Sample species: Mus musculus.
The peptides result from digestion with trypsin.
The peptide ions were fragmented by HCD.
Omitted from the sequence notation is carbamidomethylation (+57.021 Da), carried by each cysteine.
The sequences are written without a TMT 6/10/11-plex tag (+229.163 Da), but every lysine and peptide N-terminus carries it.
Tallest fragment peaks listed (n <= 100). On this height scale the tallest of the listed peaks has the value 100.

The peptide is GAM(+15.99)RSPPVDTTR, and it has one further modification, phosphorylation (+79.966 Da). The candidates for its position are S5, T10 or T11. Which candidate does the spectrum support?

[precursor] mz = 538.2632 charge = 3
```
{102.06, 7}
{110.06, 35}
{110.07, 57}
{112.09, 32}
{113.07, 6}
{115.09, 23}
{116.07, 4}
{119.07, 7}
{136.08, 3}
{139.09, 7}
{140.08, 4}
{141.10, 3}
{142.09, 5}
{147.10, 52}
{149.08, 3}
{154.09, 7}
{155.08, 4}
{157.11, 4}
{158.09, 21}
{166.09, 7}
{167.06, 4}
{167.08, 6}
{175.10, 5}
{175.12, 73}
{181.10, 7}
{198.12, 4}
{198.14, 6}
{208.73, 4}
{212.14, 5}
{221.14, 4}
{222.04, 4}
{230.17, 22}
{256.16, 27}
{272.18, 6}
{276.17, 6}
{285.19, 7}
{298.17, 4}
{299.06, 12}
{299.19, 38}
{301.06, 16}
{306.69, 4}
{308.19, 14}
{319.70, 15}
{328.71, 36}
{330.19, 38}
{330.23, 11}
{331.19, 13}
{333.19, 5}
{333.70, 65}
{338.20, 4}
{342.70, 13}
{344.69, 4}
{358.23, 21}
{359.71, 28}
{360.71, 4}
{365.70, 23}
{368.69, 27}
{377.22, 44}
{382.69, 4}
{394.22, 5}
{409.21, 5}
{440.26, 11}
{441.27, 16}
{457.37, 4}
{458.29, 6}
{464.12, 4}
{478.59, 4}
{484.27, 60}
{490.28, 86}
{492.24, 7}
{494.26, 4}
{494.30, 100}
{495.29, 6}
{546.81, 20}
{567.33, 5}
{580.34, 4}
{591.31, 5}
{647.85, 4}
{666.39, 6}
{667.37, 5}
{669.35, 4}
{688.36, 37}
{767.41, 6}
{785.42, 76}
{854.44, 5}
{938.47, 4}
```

It is on S5, making the peptide GAM(+15.99)RS(+79.97)PPVDTTR. What is seen for y3 at 377.22, y6 at 688.36 and y7 at 785.42 fits S5 and does not fit T10. The evidence from y3 at 377.22, y6 at 688.36 and y7 at 785.42 fits S5 and not T11.

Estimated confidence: 99%
Labelled peaks: 112.09 = immonium R-NH3; 157.11 = y1-H2O; 158.09 = y1-NH3; 175.12 = y1; 230.17 = intact tag; 276.17 = y2; 330.23 = a2; 331.19 = b4++; 344.69 = y6++; 358.23 = b2; 365.70 = b5-H3PO4++; 377.22 = y3; 409.21 = internal-PPVD; 441.27 = b3-CH4SO; 492.24 = y4; 591.31 = y5; 688.36 = y6; 767.41 = y7-H2O; 785.42 = y7; 854.44 = y8-H3PO4